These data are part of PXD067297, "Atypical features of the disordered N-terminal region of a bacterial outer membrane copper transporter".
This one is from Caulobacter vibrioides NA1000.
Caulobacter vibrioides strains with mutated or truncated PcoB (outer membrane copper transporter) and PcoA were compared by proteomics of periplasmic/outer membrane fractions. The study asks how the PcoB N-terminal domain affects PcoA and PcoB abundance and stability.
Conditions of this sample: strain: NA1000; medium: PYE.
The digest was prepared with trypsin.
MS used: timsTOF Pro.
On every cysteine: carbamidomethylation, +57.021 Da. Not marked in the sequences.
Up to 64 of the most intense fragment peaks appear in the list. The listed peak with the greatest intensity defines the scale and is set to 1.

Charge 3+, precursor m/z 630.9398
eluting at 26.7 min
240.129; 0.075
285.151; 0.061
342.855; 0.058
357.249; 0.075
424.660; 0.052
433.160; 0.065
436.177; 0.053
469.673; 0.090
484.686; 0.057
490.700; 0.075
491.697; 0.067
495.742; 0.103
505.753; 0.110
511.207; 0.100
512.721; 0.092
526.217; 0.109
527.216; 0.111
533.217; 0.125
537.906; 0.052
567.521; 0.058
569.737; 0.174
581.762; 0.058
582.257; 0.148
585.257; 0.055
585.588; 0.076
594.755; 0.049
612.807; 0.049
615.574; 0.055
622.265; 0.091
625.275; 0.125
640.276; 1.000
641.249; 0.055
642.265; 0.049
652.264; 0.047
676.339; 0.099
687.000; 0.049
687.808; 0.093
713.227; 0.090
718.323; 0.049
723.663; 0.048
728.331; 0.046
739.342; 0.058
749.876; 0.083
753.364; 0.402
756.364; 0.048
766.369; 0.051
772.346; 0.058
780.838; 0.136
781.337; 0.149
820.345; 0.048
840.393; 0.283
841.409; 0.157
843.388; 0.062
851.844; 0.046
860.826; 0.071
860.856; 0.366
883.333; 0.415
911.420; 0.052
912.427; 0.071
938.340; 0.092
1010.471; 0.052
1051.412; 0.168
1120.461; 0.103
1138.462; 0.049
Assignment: GICGEHGGDPASIGFCEK
Estimated confidence: secure, 99%
Modified residues: only the fixed ones
Precursor error: -3.2 ppm
Intensity explained: 60%
Observed mass: 1889.798 Da
Cleavage: one end was not made by the enzyme
Order not fixed by the main ion series: G1-I2, G4-E5, H6-D9, G14-F15, C16-K18
Annotation:
240.129; 0.075 unassigned
285.151; 0.061 unassigned
342.855; 0.058 unassigned
357.249; 0.075 unassigned
424.660; 0.052 unassigned
433.160; 0.065 b9-H2O^2
436.177; 0.053 unassigned
469.673; 0.090 unassigned
484.686; 0.057 unassigned
490.700; 0.075 b10^2
491.697; 0.067 unassigned
495.742; 0.103 y9-H2O^2
505.753; 0.110 unassigned
511.207; 0.100 unassigned
512.721; 0.092 unassigned
526.217; 0.109 b11^2
527.216; 0.111 unassigned
533.217; 0.125 unassigned
537.906; 0.052 unassigned
567.521; 0.058 unassigned
569.737; 0.174 b12^2
581.762; 0.058 y11-H2O^2
582.257; 0.148 y11-NH3^2
585.257; 0.055 unassigned
585.588; 0.076 unassigned
594.755; 0.049 unassigned
612.807; 0.049 unassigned
615.574; 0.055 unassigned
622.265; 0.091 y5-H2O
625.275; 0.125 precursor-NH3^3
640.276; 1.000 y5
641.249; 0.055 unassigned
642.265; 0.049 unassigned
652.264; 0.047 unassigned
676.339; 0.099 unassigned
687.000; 0.049 unassigned
687.808; 0.093 y13^2
713.227; 0.090 unassigned
718.323; 0.049 unassigned
723.663; 0.048 unassigned
728.331; 0.046 b15^2
739.342; 0.058 unassigned
749.876; 0.083 unassigned
753.364; 0.402 y6
756.364; 0.048 unassigned
766.369; 0.051 unassigned
772.346; 0.058 unassigned
780.838; 0.136 y15^2
781.337; 0.149 y15^2 13C
820.345; 0.048 unassigned
840.393; 0.283 y7
841.409; 0.157 unassigned
843.388; 0.062 unassigned
851.844; 0.046 y16-H2O^2
860.826; 0.071 unassigned
860.856; 0.366 y16^2
883.333; 0.415 b9
911.420; 0.052 y8
912.427; 0.071 unassigned
938.340; 0.092 unassigned
1010.471; 0.052 unassigned
1051.412; 0.168 b11
1120.461; 0.103 b12-H2O
1138.462; 0.049 b12